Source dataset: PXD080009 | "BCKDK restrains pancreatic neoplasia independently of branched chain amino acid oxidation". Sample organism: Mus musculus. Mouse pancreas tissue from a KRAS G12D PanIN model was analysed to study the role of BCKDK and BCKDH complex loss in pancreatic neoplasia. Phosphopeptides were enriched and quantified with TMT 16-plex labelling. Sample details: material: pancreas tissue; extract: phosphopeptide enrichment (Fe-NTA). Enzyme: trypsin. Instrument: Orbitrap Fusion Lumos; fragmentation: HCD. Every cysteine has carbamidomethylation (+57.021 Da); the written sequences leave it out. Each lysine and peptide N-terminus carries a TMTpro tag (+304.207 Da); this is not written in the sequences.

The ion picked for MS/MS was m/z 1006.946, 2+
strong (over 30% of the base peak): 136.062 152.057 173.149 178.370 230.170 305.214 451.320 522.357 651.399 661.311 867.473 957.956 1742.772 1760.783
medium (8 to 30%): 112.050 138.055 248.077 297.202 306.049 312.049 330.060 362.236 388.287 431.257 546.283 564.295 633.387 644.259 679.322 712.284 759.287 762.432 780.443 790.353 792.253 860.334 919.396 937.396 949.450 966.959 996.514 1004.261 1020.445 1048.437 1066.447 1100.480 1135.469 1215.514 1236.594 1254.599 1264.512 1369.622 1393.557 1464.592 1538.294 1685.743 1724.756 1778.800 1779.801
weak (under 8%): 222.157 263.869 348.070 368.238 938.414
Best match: GS(ph)DDEEESEEAK
Reliability: almost certain, 99%
Cleavages seen: 9 of 11 | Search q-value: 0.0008 | Neutral mass: 2011.877 Da
Matched peaks:
451.320  y1
522.357  y2
305.214  tag ion
957.956  parent-H3PO4^2
661.311  b4-H3PO4
867.473  y5
651.399  y3
546.283  b3-H3PO4
1048.437  b7-H3PO4
362.236  b1
431.257  b2-H3PO4
919.396  b6-H3PO4
1254.599  y8
780.443  y4
790.353  b5-H3PO4
1264.512  b9-H3PO4
1393.557  b10-H3PO4
996.514  y6
1369.622  y9
1135.469  b8-H3PO4
644.259  b3
1464.592  b11-H3PO4
759.287  b4
762.432  y4-H2O
633.387  y3-H2O
1236.594  y8-H2O